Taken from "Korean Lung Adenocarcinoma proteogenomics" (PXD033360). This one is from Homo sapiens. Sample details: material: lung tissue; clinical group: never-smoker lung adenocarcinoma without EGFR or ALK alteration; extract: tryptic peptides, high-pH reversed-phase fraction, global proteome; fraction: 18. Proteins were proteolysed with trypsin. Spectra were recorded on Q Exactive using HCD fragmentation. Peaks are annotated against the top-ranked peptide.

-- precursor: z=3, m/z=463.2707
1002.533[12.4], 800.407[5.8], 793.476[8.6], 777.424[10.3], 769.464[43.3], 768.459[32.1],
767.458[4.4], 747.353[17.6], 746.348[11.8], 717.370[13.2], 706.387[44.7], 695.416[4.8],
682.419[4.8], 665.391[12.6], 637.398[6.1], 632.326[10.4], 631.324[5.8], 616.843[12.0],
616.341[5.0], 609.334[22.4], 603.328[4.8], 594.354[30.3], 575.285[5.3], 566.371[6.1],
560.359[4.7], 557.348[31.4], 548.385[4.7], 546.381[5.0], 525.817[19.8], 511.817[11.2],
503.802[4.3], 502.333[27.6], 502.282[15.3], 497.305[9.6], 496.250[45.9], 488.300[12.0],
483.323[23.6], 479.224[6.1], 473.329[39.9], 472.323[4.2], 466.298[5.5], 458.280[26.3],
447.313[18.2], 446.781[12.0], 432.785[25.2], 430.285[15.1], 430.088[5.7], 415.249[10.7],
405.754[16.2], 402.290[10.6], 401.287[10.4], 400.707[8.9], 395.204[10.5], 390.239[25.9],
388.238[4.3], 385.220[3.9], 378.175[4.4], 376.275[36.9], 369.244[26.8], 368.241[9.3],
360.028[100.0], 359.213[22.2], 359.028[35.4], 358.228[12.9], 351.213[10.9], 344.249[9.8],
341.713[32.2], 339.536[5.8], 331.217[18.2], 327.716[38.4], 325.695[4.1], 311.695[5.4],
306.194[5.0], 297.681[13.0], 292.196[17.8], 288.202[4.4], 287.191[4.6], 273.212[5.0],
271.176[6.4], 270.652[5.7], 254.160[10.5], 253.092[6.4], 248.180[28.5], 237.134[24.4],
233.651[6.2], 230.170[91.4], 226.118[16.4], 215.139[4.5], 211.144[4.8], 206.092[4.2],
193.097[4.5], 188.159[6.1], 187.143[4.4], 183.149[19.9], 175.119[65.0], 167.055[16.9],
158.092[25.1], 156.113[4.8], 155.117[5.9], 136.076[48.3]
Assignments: {"175.119": "y1 +R", "395.204": "y3 +GY", "496.250": "y4 +T", "609.334": "y5 +I", "706.387": "y6 +P", "777.424": "y7 +A", "1002.533": "y9 +PQ", "483.323": "b2 +(+229.16)-RP", "306.194": "b3(2+) +Q", "682.419": "b4 +A", "341.713": "b4(2+)", "390.239": "b5(2+) +P", "446.781": "b6(2+) +I", "497.305": "b7(2+) +T", "525.817": "b8(2+) +G", "158.092": "y1-17", "378.175": "y3-17", "479.224": "y4-17", "466.298": "b2-17", "233.651": "b2-17(2+)", "594.354": "b3-17", "297.681": "b3-17(2+)", "665.391": "b4-17", "488.300": "b7-18(2+)", "136.076": "immonium Y", "230.170": "whole tag"}
Best match: (+229.16)-RPQAPITGYR - confident, 99%
Modified residues: a TMT 6/10/11-plex tag on the N-terminus | Calculated monoisotopic mass: 1386.7935 Da | Precursor error: -2.3 ppm | Explained intensity: 36% | Bonds covered: 9 of 9 | Neutral mass: 1386.790 Da | Order taken from the database: none